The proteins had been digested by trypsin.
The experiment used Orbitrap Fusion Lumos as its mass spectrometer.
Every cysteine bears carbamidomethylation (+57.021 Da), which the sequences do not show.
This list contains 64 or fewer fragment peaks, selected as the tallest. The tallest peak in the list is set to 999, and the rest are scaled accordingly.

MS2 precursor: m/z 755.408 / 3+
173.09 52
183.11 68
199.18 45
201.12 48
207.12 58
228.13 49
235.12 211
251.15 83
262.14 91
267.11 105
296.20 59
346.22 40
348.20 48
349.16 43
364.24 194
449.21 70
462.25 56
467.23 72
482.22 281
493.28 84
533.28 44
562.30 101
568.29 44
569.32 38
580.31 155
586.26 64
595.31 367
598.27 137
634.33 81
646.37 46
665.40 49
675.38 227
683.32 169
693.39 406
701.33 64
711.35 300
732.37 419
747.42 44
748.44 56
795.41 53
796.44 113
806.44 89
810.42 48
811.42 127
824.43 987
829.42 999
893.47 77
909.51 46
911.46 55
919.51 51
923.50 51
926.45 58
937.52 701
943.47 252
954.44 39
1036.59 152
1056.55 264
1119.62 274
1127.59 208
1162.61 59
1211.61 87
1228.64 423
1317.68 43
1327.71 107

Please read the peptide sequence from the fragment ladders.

The neutral mass calculated from the precursor m/z 755.408 and charge 3+ is 2263.202 Da.

y series, C-terminal residue first, counted from water plus a proton (19.018):
y2 262.14: +243.12 = a gap, perhaps D + K, or R + S
y4 482.22: +220.08 = a gap, perhaps G + Y
y5 595.31: +113.09 = L/I
y6 732.37: +137.06 = H
y7 829.42: +97.05 = P
y8 943.47: +114.05 = N
y9 1056.55: +113.08 = L/I
y10 1127.59: +71.04 = A
y11 1228.64: +101.05 = T
y12 1327.71: +99.07 = V
From the last y ion up to MH+: 936.50 = a gap, left open

b fragments, read from the N-terminus, starting with one proton (1.007):
b(n) 364.24: +363.23 = a gap, left open
b(n) 493.28: +129.04 = E
b(n) 580.31: +87.03 = S
b(n) 693.39: +113.08 = L/I
b(n) 824.43: +131.04 = M
b(n) 937.52: +113.09 = L/I
b(n) 1036.59: +99.07 = V

Combined: [gap 363.23]ESLMLVTALNPHL[gap 220.08][gap 243.12]. These steps give only the mass of each gap. Mass does not tell L from I, so L stands for either.

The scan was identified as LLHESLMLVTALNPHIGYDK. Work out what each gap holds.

The gap of 363.23 is LLH, calculated 363.227.
The gap of 220.08 is GY, calculated 220.085.
The gap of 243.12 is DK, calculated 243.122.
The whole peptide comes to 2263.203 Da, against 2263.202 measured.

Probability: 0.99
Ions assigned: 173.09: internal-TA | 183.11: internal-SL-H2O | 199.18: a2 | 201.12: internal-SL | 207.12: internal-PH-CO | 228.13: internal-LN | 235.12: internal-PH | 251.15: internal-LH | 262.14: y2 | 267.11: internal-HE | 346.22: b3-H2O | 348.20: internal-PHI | 349.16: internal-NPH | 364.24: b3 | 462.25: internal-LNPH | 467.23: internal-LHES | 482.22: y4 | 493.28: b4 | 562.30: b5-H2O | 568.29: internal-PHIGY | 569.32: b10^2 | 580.31: b5 | 595.31: y5 | 634.33: y17^3 | 665.40: a6 | 675.38: b6-H2O | 693.39: b6 | 732.37: y6 | 796.44: a7 | 824.43: b7 | 829.42: y7 | 919.51: b8-H2O | 926.45: y8-NH3 | 937.52: b8 | 943.47: y8 | 1036.59: b9 | 1056.55: y9 | 1119.62: b10-H2O | 1127.59: y10 | 1211.61: y11-NH3 | 1228.64: y11 | 1327.71: y12